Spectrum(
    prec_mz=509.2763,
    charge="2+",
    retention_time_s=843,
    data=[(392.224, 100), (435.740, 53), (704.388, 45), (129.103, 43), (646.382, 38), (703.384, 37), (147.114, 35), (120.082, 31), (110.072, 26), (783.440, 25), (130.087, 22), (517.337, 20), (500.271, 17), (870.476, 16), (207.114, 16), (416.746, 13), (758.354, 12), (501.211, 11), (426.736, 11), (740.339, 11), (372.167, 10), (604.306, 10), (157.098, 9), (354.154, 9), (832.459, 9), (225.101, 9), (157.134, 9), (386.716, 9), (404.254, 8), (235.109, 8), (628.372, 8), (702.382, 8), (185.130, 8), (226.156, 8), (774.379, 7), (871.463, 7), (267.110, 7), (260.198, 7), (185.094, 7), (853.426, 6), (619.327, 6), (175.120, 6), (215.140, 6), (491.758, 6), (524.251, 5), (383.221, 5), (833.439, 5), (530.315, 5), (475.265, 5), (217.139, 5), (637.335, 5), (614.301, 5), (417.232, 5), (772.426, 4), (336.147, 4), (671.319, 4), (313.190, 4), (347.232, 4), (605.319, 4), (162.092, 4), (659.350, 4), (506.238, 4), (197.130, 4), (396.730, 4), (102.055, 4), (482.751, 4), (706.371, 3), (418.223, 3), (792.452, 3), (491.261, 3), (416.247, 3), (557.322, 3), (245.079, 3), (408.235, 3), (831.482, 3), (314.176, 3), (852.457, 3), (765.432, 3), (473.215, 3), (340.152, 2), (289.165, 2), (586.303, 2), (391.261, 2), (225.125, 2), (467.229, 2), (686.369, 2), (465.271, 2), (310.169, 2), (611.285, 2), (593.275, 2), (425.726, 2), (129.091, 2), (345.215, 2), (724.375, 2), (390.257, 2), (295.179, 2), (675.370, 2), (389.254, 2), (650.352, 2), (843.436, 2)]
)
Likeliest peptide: FSHELGSLK (confident, 99%)
Modifications: none
Chemical formula: C46H72N12O14
Theoretical neutral mass: 1016.5291 Da
Error: +8.8 ppm
Bond coverage: 8 of 8
From protein: Methyl-accepting chemotaxis protein (C3Y92_15745, A0A4P6HPI9)
Protein positions: 400-408
Measured neutral mass: 1016.538 Da
Fragment annotation: imm(E) = 102.055 | imm(H) = 110.072 | imm(F) = 120.082 | y1-H2O = 129.103 | y1-NH3 = 130.087 | y1 = 147.114 | a2 = 207.114 | internal-SH = 225.101 | b2 = 235.109 | y2 = 260.198 | internal-HE = 267.110 | y3 = 347.232 | b3-H2O = 354.154 | b3 = 372.167 | y7-H2O++ = 383.221 | y7++ = 392.224 | y4 = 404.254 | y8-H2O++ = 426.736 | y8++ = 435.740 | internal-SHEL = 467.229 | a4 = 473.215 | p-H2O++ = 500.271 | b4 = 501.211 | y5 = 517.337 | a5 = 586.303 | b5 = 614.301 | y6-H2O = 628.372 | y6 = 646.382 | b6 = 671.319 | b7-H2O = 740.339 | b7 = 758.354 | y7-H2O = 765.432 | y7 = 783.440 | y8-H2O = 852.457 | b8-H2O = 853.426 | y8 = 870.476

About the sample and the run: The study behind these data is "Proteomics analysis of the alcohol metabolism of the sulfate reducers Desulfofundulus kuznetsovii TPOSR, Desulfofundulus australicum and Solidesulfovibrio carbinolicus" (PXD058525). Recorded for this sample: material: cells; genotype: wild type; treatment: electron donor: ethanol; dose: 20 mM; medium: sulfate basal medium with cobalt and vitamin B12; time: mid-exponential phase. Protein digestion was performed with trypsin. Which instrument and fragmentation? Orbitrap Exploris 480 and HCD.